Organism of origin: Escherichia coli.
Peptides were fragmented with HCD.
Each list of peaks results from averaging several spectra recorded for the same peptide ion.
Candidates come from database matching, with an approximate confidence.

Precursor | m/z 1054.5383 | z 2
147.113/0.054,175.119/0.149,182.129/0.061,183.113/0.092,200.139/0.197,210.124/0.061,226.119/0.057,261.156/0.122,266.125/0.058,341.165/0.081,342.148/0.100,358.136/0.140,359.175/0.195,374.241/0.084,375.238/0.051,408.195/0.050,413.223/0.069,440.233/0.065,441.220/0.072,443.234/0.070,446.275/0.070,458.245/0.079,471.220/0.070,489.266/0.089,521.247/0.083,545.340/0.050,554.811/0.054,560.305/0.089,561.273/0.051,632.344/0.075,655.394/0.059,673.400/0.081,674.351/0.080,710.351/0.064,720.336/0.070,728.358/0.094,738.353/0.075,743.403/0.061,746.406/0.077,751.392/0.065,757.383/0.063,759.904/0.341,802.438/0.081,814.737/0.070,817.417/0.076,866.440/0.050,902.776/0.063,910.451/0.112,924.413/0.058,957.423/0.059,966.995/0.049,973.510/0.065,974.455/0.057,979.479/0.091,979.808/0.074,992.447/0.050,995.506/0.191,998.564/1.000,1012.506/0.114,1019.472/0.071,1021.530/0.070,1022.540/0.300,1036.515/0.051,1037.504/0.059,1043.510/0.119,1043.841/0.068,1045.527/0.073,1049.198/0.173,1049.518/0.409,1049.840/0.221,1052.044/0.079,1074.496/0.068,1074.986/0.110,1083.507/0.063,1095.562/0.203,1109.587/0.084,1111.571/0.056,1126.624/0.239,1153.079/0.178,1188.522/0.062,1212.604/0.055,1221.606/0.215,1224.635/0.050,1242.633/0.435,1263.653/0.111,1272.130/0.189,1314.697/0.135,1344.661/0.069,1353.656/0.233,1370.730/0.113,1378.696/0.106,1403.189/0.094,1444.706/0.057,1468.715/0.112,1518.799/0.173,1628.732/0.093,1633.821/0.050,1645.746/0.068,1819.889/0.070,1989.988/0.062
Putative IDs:
1. GSSVM[+15.9949]FLKPGDQVSVADLNK (very high, 99%)
Bond coverage: 8 of 19
Species: Escherichia coli
What each peak is: y1 at 147.113, y2 at 261.156, y3 at 374.241, y4 at 489.266, y5 at 560.305, y7 at 746.406, y12 at 1242.633, y13 at 1370.730, b7 at 738.353, b8 at 866.440, y12-H2O at 1224.635, b6-CH4SO at 561.273, b7-CH4SO at 674.351, b7-H2O at 720.336, b8-CH4SO at 802.438, b13-H2O at 1344.661, a7 at 710.351, prec-CH4SO++ at 1022.540, prec-H2O++ at 1045.527